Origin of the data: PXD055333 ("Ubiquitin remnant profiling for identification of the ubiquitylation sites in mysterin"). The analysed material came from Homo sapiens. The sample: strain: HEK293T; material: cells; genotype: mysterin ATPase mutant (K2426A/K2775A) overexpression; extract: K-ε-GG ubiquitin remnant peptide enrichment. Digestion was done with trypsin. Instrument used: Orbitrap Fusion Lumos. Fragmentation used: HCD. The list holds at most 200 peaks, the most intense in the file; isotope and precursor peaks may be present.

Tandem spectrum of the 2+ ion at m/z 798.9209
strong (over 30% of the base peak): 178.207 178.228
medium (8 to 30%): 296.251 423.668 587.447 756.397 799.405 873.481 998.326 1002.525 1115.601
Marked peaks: 873.48 = y7, 1002.53 = y8 +E, 1115.60 = y9 +L
Top hit: [-17.0265]-QK[+114.0429]QLEETNLQLR
Est. probability: 90%
Mods: cyclisation to pyroglutamate on the N-terminus and a diglycine remnant of ubiquitin on K2; Formula: C67H113N21O24; Error: +0.3 ppm; Matched intensity: 19%; Backbone bonds with an ion: 3 of 11; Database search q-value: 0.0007; Protein match: Progesterone-induced-blocking factor 1 (PIBF1, Q8WXW3); Species: Homo sapiens; Order taken from the database: Q1-Q3, E6-R12